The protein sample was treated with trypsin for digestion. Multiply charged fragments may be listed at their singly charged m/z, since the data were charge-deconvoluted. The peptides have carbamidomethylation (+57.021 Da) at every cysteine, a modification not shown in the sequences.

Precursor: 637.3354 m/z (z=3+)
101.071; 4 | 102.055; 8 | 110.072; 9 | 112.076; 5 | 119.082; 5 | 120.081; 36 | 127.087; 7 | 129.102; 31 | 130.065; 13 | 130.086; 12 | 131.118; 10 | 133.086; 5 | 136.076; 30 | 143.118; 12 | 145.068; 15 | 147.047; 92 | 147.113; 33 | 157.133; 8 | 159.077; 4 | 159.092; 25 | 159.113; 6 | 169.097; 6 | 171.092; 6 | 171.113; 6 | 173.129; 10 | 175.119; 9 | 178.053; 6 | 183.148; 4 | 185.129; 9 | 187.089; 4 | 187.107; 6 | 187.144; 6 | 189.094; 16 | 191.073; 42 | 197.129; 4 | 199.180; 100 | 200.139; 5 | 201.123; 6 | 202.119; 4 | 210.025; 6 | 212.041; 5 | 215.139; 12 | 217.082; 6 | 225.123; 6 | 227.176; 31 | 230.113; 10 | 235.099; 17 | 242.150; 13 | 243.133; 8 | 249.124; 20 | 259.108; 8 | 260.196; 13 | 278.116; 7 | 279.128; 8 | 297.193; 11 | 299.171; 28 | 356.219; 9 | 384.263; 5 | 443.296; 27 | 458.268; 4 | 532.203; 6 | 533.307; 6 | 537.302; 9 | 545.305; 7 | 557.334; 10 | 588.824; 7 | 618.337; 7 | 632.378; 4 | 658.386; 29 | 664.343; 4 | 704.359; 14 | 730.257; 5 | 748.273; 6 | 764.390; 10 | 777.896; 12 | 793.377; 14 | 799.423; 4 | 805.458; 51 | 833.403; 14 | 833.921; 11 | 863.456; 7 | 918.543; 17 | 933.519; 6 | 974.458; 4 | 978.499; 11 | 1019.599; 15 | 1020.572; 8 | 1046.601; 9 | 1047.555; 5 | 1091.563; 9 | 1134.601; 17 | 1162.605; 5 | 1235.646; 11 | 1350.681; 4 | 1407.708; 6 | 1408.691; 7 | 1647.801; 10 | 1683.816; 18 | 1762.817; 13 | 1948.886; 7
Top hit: LIEFGDTDTLFTNPAKK
Confidence: 0.99
Mods: none | Formula: C87H136N20O28 | Error: +0.6 ppm | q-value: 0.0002 | Measured neutral mass: 1908.984 Da | Residues whose order the peaks leave open: P14-K16
Ion assignments:
102.055: immonium E
120.081: immonium F
129.102: y1-H2O
130.086: y1-NH3
147.113: y1
199.180: a2
227.176: b2
297.193: int. PAK
356.219: b3
443.296: y4
557.334: y5
618.337: y11++
658.386: y6
704.359: y13++
777.896: y14++
805.458: y7
833.403: y15-H2O++
918.543: y8
974.458: b9-H2O
1019.599: y9
1134.601: y10
1235.646: y11
1350.681: y12
1407.708: y13
1683.816: y15